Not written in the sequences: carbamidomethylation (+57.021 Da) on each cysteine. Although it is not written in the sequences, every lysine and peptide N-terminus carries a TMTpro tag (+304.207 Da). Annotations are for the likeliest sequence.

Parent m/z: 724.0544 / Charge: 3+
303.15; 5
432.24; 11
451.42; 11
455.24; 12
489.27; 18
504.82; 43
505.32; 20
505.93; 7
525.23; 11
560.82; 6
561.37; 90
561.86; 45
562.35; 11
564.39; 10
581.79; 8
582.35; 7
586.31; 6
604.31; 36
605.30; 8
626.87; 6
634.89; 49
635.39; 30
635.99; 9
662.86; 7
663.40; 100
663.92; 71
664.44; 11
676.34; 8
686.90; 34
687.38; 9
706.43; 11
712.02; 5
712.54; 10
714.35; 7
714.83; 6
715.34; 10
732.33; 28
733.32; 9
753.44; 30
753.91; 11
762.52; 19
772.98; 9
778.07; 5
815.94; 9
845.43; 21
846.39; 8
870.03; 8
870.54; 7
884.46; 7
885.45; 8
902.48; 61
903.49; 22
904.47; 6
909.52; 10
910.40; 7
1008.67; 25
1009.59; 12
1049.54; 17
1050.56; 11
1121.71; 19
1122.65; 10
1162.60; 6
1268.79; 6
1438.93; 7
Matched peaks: 303.15 (y2 +QR) | 432.24 (y3 +E) | 489.27 (y4 +G) | 604.31 (y5 +D) | 732.33 (y6 +Q) | 845.43 (y7 +I) | 902.48 (y8 +G) | 1049.54 (y9 +F) | 525.23 (y9 2+) | 1162.60 (y10 +I) | 581.79 (y10 2+) | 762.52 (b5) | 909.52 (b6 +F) | 1008.67 (b7 +V) | 504.82 (b7 2+) | 1121.71 (b8 +I) | 561.37 (b8 2+) | 1268.79 (b9 +F) | 634.89 (b9 2+) | 663.40 (b10 2+ +G) | 1438.93 (b11 +I) | 870.03 (b14 2+ +QDG) | 586.31 (y5-H2O) | 714.35 (y6-H2O) | 715.34 (y6-NH3) | 885.45 (y8-NH3) | 605.30 (y5 13C) | 733.32 (y6 13C) | 846.39 (y7 13C) | 903.49 (y8 13C) | 910.40 (b6 13C) | 1009.59 (b7 13C) | 1050.56 (y9 13C) | 1122.65 (b8 13C)
Ranking:
1. VEGTAFVIFGIQDGEQR (confidence 99%)
Elemental formula: C91[13C]7H153N23[15N]2O30; Monoisotopic mass: 2169.1391 Da; Precursor error: +1.1 ppm; Backbone bonds with an ion: 11 of 16; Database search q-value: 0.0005; Measured neutral mass: 2169.141 Da; Residues the ladder does not order: V1-A5, Q16-R17

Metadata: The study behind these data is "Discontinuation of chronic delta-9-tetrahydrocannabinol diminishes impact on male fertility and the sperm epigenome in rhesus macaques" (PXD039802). The sample was obtained from Macaca mulatta. Recorded for this sample: run type: fraction series; material: seminal fluid; mixed conditions: pre-THC, moderate THC, heavy THC and post-discontinuation samples plus pooled reference. The proteins had been digested by trypsin. Mass spectrometer: Orbitrap Fusion. Expect fragment mass errors of up to 0.5 m/z.